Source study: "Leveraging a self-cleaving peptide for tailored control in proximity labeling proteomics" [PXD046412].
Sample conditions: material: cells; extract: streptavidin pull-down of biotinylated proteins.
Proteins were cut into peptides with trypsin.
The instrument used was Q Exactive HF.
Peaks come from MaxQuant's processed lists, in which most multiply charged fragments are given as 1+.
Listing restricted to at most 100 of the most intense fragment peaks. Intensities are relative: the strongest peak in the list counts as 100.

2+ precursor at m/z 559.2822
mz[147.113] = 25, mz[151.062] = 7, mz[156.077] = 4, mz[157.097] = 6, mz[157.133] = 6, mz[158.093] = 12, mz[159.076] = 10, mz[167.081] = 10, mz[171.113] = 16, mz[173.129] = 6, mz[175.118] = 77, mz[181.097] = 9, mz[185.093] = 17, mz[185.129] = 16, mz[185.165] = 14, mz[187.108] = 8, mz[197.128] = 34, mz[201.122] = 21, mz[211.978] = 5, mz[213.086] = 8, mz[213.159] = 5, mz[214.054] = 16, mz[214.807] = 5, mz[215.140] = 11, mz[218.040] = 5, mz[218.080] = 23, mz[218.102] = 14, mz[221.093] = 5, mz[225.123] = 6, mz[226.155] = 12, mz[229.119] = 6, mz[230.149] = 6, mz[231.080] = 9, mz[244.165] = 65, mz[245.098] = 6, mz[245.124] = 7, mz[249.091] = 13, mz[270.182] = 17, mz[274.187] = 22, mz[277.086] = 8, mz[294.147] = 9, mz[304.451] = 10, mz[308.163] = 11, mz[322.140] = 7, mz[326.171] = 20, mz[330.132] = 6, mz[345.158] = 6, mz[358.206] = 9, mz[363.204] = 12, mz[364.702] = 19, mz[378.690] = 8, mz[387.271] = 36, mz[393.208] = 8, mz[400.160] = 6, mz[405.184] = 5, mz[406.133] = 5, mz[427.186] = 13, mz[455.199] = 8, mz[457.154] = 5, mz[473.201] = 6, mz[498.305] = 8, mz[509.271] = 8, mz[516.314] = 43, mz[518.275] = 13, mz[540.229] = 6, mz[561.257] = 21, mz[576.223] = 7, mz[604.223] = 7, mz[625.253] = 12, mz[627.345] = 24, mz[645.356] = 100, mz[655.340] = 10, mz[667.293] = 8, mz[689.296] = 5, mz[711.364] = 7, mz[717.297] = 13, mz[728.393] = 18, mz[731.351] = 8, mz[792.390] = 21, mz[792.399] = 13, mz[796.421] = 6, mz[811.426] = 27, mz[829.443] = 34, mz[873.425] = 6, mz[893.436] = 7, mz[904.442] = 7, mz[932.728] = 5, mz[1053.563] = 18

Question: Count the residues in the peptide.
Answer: A total of 9 residues.

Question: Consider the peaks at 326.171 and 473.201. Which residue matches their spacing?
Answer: Delta = 147.030; match: methionine (M) with oxidation (residue mass 147.035).

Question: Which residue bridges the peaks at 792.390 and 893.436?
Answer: Gap of 101.046 observed, consistent with residue mass 101.048 for threonine (T).

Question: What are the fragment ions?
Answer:
645.36 → y(5)
175.12 → y(1)
516.31 → y(4)
387.27 → y(3)
197.13 → a(2)
829.44 → y(7)-CH4SO
627.35 → y(5)-H2O
274.19 → y(2)
792.39 → y(6)
326.17 → b(3)
728.39 → y(6)-CH4SO
158.09 → y(1)-NH3
308.16 → b(3)-H2O
667.29 → b(6)-CH4SO
498.31 → y(4)-H2O
455.20 → b(4)-H2O
893.44 → y(7)
473.20 → b(4)
225.12 → b(2)

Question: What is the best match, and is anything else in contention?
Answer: (-17.03)-QITM(+15.99)EELVR
Reliability: 99%
Runners-up: none close

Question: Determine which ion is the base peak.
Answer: m/z 645.356 is labelled y(5), which refers to the last 5 residues (EELVR), charge 1+.

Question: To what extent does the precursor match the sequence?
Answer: Expected m/z 559.2815; deviation +1.2 ppm.